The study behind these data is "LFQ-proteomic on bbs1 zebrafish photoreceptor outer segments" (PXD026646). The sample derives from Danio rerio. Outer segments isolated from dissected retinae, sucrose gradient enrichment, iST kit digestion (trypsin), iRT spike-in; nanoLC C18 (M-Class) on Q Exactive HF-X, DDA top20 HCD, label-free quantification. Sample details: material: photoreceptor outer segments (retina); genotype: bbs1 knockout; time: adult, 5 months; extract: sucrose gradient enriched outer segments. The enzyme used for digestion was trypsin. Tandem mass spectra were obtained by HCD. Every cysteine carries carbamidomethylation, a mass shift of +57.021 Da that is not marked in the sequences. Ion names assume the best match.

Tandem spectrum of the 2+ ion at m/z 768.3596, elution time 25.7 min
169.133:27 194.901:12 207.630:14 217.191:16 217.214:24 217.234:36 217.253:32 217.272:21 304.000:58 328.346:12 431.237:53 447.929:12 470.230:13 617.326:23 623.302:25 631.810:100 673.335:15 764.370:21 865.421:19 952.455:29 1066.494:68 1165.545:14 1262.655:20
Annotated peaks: 431.237: y4; 470.230: b5; 617.326: y6; 623.302: y12-NH3++; 631.810: y12++; 673.335: y13-H2O++; 764.370: y7; 865.421: y8; 952.455: y9; 1066.494: y10; 1165.545: y11
Best candidate: GDTPVNSTM[+15.9949]SVGQAR - 99%
PTMs: oxidation on M9
Molecular formula: C60H102N20O25S
Calculated mass: 1534.7046 Da
Error: +0.0 ppm
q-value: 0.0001
Protein's organism: Danio rerio
Neutral mass: 1534.705 Da
Order not fixed by the main ion series: G1-T3, S10-V11, G12-R15